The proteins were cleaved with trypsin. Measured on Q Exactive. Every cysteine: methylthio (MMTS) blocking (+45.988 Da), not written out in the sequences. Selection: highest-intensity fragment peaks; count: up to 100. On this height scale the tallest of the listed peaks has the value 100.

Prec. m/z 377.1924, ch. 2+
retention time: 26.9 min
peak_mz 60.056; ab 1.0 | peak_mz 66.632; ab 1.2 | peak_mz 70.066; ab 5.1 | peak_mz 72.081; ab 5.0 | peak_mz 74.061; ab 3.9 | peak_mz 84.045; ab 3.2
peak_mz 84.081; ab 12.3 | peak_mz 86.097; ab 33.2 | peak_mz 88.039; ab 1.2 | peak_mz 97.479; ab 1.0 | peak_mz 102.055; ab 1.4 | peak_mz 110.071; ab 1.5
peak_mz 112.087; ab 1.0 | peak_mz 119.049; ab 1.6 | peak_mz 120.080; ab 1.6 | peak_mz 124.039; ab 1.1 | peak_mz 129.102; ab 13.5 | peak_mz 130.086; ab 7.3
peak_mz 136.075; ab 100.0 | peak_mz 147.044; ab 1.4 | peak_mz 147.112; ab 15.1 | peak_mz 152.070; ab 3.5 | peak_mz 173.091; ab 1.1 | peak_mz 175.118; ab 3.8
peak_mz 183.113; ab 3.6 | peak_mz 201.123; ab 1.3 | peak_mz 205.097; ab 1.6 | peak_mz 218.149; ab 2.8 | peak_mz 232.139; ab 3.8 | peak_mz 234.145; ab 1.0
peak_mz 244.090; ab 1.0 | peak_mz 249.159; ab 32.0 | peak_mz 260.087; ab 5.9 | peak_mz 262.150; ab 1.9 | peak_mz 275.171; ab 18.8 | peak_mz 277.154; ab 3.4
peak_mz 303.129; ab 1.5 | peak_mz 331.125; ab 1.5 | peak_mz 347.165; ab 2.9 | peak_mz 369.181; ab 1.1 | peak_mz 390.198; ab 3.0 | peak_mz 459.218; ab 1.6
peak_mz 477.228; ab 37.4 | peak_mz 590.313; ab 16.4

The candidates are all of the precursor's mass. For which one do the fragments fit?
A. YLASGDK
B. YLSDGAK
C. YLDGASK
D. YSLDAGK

YLSDGAK, option B. b and y ions matched: 4 for A, 7 for B, 5 for C and 4 for D.

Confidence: high
Assigned peaks: 84.08 is immonium K-NH3, 86.10 is immonium L/I, 88.04 is immonium D, 129.10 is y1-H2O+, 130.09 is y1-NH3+, 136.08 is immonium Y, 147.11 is y1+, 201.12 is y2-NH3+, 218.15 is y2+, 244.09 is internal DGA, 249.16 is a2+, 260.09 is internal SDG, 275.17 is y3+, 277.15 is b2+, 331.13 is internal SDGA, 390.20 is y4+, 459.22 is y5-H2O+, 477.23 is y5+, 590.31 is y6+